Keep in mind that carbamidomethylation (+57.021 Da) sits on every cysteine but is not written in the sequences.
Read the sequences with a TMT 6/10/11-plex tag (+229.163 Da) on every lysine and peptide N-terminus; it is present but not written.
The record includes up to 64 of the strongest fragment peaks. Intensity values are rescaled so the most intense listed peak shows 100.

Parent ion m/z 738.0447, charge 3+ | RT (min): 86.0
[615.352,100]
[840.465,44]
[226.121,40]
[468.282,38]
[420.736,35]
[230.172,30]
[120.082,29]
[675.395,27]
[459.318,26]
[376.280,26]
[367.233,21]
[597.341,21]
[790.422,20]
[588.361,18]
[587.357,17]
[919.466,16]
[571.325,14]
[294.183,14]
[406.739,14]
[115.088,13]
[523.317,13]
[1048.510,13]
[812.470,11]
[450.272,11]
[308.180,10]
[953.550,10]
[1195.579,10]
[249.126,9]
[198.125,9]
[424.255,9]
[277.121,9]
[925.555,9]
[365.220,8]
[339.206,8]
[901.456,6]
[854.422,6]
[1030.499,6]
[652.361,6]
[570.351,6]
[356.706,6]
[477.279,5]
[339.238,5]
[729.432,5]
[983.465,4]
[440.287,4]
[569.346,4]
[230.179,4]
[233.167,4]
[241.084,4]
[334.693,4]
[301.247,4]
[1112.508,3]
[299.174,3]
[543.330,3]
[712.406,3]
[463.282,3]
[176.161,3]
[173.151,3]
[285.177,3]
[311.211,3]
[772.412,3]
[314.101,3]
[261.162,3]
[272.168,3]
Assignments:
- 376.280: y1 +K
- 523.317: y2 +M(ox)
- 652.361: y3 +E
- 854.422: y5 +DS
- 983.465: y6 +E
- 1112.508: y7 +E
- 367.233: b1 +H
- 468.282: b2 +T
- 615.352: b3 +F
- 308.180: b3²⁺
- 712.406: b4 +P
- 356.706: b4²⁺
- 840.465: b5 +Q
- 420.736: b5²⁺
- 953.550: b6 +I
- 477.279: b6²⁺
- 459.318: y2-CH4SO
- 588.361: y3-CH4SO
- 675.395: y4-CH4SO
- 790.422: y5-CH4SO
- 919.466: y6-CH4SO
- 1048.510: y7-CH4SO
- 1195.579: y8-CH4SO
- 450.272: b2-H2O
- 597.341: b3-H2O
- 299.174: b3-H2O²⁺
- 339.238: a1
- 440.287: a2
- 587.357: a3
- 812.470: a5
- 925.555: a6
- 198.125: internal PQ-CO
- 226.121: internal PQ
- 233.167: internal IF-CO
- 249.126: internal TF
- 261.162: internal IF
- 277.121: internal FE
- 339.206: internal PQI
- 120.082: immonium F
- 230.172: cleaved tag
Best hit: HTFPQIFEEDSEM(ox)K (99%)
Modifications: oxidation on M13
Calculated mass: 2211.0924 Da
Error: +9.0 ppm
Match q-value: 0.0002
Organism: Desulfitobacterium hafniense
Residues whose order the peaks leave open: D10-S11

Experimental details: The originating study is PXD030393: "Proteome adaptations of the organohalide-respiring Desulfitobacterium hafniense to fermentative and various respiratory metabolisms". The sample was prepared from Desulfitobacterium hafniense DCB-2. Sample conditions: strain: DCB-2; material: cells; extract: OFF-Gel peptide fraction; fraction: 02. Peptides were produced with trypsin as the protease. Note that the data were acquired on Orbitrap Fusion Lumos with HCD fragmentation.